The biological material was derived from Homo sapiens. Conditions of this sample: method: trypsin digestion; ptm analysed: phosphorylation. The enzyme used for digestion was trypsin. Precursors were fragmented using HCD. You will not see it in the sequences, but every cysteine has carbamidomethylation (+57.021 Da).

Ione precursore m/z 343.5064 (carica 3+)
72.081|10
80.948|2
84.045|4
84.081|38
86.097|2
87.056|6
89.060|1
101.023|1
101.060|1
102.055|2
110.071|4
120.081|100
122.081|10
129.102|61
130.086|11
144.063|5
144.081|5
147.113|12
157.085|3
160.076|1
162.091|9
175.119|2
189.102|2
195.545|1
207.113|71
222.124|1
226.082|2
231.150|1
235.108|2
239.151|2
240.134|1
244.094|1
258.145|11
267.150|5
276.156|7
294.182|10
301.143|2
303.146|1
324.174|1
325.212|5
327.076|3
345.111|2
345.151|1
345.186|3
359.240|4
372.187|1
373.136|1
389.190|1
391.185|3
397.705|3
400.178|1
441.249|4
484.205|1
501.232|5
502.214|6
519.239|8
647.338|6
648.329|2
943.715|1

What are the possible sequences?
SFFKQN[+0.9840]EK (0.90); alternatively SFFKQ[+0.9840]NEK (0.05)
The doubt is over which residue is modified.

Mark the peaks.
{"immonium F": 120.081, "a2": 207.113, "y1-H2O": 129.102, "immonium K-NH3": 84.081, "y1": 147.113, "y2-H2O": 258.145, "y1-NH3": 130.086, "y4": 519.239, "y2": 276.156, "y4-NH3": 502.214, "y5": 647.338, "y4-H2O": 501.232, "immonium E-H2O": 84.045, "y3": 391.185, "y6(2+)": 397.705, "immonium E": 102.055, "b2": 235.108, "y5(2+)": 324.174, "internal QN[+0.9840]E": 373.136, "y6-NH3(2+)": 389.190, "internal KQN[+0.9840]": 372.187, "internal QN[+0.9840]": 244.094}